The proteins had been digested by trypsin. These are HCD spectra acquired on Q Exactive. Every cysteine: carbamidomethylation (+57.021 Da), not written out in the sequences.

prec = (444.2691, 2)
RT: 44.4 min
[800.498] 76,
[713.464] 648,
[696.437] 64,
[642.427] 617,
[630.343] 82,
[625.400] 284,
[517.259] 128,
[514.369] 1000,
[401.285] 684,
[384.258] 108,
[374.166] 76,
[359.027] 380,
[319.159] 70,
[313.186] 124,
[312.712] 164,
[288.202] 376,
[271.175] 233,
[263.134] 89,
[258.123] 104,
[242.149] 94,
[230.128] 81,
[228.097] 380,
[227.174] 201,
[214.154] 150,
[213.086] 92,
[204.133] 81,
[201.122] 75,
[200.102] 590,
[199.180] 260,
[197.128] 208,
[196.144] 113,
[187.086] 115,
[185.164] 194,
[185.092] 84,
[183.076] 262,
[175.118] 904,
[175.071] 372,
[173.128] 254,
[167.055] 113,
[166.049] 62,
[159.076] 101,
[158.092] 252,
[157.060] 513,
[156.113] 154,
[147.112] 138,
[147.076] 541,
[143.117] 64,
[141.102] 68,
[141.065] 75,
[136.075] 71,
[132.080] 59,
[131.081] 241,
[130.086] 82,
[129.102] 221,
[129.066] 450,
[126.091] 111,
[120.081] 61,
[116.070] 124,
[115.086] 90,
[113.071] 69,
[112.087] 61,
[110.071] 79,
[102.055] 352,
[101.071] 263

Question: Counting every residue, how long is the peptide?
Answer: It has 8 residues.

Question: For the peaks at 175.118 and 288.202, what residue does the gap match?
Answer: Observed 113.084, residue mass 113.084, matched to leucine or isoleucine (L/I).

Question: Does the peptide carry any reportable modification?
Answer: No modifications to list.

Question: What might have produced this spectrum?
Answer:
1. SSAQILLR (prob. 0.99)

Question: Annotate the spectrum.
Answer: y1 at 175.118 | y2 at 288.202 | y3 at 401.285 | y4 at 514.369 | y5 at 642.427 | y6 at 713.464 | y7 at 800.498 | b2 at 175.071 | b4 at 374.166 | y1-NH3 at 158.092 | y2-NH3 at 271.175 | y3-NH3 at 384.258 | y5-NH3 at 625.400 | y6-NH3 at 696.437 | b2-H2O at 157.060 | b3-H2O at 228.097 | a2 at 147.076 | internal SA-CO at 131.081 | internal SA-H2O at 141.065 | internal SA at 159.076 | internal IL-CO at 199.180 | internal AQ at 200.102 | internal QI-CO at 214.154 | internal IL at 227.174 | internal QI at 242.149 | internal AQI at 313.186 | immonium Q at 101.071 | immonium R-NH3 at 112.087

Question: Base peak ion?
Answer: m/z 514.369 corresponds to y4, i.e. the last 4 residues (ILLR), charge 1+.

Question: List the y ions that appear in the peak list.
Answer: y1, y2, y3, y4, y5, y6 and y7.

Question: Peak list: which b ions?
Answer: b2 and b4.